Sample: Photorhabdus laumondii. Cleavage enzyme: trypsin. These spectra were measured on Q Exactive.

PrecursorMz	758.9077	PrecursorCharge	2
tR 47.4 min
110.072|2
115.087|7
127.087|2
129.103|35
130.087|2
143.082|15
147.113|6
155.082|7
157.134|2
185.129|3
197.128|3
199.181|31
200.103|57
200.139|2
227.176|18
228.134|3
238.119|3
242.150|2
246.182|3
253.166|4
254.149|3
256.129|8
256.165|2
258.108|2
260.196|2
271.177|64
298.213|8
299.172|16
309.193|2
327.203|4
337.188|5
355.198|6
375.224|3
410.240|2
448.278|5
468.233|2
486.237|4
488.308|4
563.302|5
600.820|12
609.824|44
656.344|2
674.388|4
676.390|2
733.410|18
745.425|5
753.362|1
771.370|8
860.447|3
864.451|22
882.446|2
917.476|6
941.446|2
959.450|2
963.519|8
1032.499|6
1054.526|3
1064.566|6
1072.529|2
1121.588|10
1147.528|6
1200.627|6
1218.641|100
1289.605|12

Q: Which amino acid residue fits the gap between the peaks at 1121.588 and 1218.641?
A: A residue mass of 97.053, that of proline (P), matches the observed gap of 97.053.

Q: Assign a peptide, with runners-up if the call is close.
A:
  AAGVPGTVMGLDSTLK (0.99)

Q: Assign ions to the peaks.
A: 147.113 -> y1, 260.196 -> y2, 448.278 -> y4, 563.302 -> y5, 676.390 -> y6, 733.410 -> y7, 864.451 -> y8, 963.519 -> y9, 1064.566 -> y10, 1121.588 -> y11, 1218.641 -> y12, 609.824 -> y12^2, 143.082 -> b2, 200.103 -> b3, 299.172 -> b4, 129.103 -> y1-18, 130.087 -> y1-17, 1200.627 -> y12-18, 600.820 -> y12-18^2, 115.087 -> a2, 271.177 -> a4, 127.087 -> internal-PG-28, 155.082 -> internal-PG, 197.128 -> internal-VP, 228.134 -> internal-AGV, 238.119 -> internal-PGT-18, 254.149 -> internal-GVP, 256.129 -> internal-PGT, 355.198 -> internal-VPGT, 486.237 -> internal-PGTVM
Another precursor seems to contribute: IIAADNGDAWLEVK (2+, m/z 757.89): 227.176 -> b2, 246.182 -> y2, 298.213 -> b3, 375.224 -> y3, 488.308 -> y4, 674.388 -> y5, 745.425 -> y6, 860.447 -> y7, 917.476 -> y8